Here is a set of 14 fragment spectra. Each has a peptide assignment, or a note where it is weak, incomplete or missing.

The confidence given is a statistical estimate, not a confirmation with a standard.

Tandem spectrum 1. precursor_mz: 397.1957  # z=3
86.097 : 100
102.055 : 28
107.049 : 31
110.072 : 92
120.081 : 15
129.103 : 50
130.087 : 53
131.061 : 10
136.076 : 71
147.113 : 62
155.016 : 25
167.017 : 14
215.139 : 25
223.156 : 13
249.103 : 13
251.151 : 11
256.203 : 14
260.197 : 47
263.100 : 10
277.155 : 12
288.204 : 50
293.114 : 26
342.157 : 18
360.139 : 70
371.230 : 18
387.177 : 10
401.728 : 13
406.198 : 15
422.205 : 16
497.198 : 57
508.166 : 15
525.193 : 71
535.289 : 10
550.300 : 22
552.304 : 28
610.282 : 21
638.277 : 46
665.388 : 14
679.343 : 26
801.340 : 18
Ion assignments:
y1 +K 147.113
y4 +YKN 552.304
b2 +TI 215.139
b5 +ELT(+79.97) 638.277
b6 +Y 801.340
y1-H2O 129.103
y1-NH3 130.087
y4-NH3 535.289
a5 610.282
imm L/I 86.097
imm E 102.055
imm Y 136.076
Candidates, best first:
#1 TIELT(+79.97)YKNK | 0.50
#2 TIELTY(+79.97)KNK | 0.45
Localization is not certain.

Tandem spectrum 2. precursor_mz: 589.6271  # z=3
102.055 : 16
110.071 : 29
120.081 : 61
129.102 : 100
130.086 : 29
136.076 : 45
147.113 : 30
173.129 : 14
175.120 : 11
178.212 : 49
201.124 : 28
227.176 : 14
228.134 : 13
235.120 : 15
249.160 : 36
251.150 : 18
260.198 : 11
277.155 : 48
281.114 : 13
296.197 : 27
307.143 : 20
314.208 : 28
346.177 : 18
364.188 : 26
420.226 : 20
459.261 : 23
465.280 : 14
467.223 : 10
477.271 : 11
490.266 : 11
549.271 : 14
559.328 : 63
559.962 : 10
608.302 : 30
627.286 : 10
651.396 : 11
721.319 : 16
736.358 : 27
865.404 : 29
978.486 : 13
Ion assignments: none
Candidates, best first: no peptide assigned

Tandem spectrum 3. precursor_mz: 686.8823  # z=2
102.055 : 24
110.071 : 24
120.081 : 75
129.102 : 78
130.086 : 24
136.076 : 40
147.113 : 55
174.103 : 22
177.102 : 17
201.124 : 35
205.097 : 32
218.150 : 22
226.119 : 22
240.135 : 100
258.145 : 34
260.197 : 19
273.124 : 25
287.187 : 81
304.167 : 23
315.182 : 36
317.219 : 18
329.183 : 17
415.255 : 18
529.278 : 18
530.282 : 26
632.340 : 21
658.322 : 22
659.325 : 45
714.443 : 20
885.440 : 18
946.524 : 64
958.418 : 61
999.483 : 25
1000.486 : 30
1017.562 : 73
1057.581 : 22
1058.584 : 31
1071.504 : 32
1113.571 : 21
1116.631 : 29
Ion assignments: none
Candidates, best first: not identified

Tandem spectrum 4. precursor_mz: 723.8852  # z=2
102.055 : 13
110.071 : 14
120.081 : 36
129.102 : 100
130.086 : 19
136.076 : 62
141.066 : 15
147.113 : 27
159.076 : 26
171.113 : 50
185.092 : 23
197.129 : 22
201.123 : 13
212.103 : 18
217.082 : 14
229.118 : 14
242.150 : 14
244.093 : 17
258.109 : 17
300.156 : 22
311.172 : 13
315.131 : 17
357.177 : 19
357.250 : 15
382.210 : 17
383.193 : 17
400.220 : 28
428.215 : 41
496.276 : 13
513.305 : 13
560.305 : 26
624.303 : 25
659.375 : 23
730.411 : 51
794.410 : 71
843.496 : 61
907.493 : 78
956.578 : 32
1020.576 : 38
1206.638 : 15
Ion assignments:
y1 +K 147.113
b1 +(+42.01)-K 171.113
b2 +E 300.156
b4 +LF 560.305
y1-H2O 129.102
y1-NH3 130.086
imm E 102.055
imm F 120.081
Candidates, best first:
#1 (+42.01)-KELFLS(+79.97)LFTVK | 0.60
#2 (+42.01)-KELFLSLFT(+79.97)VK | 0.30
Localization is not certain.

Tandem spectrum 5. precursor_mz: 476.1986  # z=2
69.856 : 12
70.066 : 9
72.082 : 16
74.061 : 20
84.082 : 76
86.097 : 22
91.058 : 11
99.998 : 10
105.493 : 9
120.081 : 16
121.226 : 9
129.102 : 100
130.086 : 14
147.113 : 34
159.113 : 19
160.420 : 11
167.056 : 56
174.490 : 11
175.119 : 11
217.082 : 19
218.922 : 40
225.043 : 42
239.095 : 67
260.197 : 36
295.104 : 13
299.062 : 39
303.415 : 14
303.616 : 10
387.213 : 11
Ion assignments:
y1 +K 147.113
y2 +L 260.197
b2 +T(+79.97)I 295.104
y1-H2O 129.102
y1-NH3 130.086
imm K-NH3 84.082
imm L/I 86.097
Candidates, best first:
#1 T(+79.97)IT(+79.97)SELK | 0.75
#2 T(+79.97)ITS(+79.97)ELK | 0.20
Localization is not certain.

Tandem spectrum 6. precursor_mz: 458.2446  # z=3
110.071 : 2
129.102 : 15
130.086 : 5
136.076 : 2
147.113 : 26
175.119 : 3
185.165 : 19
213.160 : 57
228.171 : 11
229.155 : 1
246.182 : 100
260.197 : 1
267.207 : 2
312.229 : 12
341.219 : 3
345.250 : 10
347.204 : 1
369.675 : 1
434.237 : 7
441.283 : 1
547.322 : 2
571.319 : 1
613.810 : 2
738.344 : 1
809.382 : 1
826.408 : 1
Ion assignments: none
Candidates, best first: unidentified

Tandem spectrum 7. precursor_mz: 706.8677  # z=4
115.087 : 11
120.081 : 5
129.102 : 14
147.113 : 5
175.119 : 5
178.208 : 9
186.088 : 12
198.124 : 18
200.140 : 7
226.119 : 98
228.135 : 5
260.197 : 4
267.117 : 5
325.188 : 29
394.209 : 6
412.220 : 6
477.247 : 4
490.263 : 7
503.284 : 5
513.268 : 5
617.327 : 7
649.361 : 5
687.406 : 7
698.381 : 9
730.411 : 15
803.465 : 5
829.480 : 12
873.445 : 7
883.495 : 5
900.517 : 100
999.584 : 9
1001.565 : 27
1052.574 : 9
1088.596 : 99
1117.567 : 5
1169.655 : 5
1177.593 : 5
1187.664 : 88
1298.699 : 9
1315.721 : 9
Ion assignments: none
Candidates, best first: unknown

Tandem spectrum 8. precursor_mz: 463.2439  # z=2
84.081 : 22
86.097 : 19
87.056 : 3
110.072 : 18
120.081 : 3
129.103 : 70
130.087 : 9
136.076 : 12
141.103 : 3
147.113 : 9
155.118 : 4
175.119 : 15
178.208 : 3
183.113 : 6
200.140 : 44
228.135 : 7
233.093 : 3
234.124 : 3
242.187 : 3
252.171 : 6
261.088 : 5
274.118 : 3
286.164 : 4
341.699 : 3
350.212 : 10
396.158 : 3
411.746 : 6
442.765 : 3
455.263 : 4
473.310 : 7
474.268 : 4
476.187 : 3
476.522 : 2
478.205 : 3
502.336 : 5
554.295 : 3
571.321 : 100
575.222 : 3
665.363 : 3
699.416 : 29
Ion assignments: none
Candidates, best first: none found

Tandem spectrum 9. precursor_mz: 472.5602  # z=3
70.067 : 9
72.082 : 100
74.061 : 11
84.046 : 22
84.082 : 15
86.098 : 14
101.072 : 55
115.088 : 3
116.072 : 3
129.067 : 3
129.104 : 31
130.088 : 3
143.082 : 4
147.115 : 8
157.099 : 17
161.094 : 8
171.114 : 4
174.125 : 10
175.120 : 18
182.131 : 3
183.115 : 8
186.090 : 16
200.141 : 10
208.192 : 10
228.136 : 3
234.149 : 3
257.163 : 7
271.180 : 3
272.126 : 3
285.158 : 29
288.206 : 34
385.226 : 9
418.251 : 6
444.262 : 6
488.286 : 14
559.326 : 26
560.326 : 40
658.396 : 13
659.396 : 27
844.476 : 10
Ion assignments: none
Candidates, best first: not identified

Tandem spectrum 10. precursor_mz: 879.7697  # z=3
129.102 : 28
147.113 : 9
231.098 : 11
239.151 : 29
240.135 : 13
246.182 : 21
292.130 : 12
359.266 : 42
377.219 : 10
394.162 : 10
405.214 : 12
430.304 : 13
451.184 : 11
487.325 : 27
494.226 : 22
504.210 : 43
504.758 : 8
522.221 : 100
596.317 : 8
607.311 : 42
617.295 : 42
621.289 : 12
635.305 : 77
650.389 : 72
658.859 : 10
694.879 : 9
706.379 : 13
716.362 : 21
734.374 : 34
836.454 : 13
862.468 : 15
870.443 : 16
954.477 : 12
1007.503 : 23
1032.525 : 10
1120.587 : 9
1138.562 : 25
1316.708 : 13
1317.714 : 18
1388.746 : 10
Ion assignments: none
Candidates, best first: none found

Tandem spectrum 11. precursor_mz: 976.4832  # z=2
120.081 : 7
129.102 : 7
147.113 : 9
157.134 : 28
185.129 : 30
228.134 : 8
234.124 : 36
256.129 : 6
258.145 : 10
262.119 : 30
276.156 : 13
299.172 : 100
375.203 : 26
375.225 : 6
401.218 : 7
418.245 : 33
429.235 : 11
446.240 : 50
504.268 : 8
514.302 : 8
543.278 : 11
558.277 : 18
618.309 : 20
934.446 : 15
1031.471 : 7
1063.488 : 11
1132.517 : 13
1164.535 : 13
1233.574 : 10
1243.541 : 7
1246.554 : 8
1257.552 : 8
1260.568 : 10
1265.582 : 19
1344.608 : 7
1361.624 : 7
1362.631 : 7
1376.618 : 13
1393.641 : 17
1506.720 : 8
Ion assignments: none
Candidates, best first: unidentified

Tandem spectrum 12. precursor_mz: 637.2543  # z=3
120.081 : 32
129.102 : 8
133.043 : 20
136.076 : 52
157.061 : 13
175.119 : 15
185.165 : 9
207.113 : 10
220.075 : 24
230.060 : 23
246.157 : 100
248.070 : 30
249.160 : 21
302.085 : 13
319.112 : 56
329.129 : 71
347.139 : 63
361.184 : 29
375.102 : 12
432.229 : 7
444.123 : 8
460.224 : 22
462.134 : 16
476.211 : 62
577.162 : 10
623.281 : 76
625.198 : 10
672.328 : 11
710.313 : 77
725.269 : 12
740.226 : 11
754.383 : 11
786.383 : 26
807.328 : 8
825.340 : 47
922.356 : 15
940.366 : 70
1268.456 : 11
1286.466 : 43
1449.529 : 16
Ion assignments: none
Candidates, best first: unknown

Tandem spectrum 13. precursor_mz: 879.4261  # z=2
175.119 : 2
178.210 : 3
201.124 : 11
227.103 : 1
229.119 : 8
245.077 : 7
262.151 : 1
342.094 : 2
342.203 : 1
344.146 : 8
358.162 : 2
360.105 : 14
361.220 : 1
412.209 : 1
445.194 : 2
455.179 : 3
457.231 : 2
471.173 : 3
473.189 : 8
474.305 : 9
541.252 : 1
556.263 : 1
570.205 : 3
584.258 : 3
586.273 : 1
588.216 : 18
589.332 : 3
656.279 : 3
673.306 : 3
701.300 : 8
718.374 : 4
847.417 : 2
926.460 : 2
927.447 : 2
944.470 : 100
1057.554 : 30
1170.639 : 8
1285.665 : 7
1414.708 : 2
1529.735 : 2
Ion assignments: none
Candidates, best first: none found

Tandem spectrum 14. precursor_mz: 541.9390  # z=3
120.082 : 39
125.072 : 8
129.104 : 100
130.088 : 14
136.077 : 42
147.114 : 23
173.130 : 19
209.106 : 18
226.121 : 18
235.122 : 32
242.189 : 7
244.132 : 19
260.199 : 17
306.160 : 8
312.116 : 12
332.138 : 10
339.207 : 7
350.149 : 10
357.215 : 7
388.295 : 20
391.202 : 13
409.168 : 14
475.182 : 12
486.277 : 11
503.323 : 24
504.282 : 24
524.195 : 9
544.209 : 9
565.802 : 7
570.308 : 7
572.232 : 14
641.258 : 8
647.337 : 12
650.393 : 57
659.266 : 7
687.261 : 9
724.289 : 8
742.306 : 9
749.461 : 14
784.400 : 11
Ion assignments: none
Candidates, best first: no confident match

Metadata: Organism(s): Borreliella burgdorferi. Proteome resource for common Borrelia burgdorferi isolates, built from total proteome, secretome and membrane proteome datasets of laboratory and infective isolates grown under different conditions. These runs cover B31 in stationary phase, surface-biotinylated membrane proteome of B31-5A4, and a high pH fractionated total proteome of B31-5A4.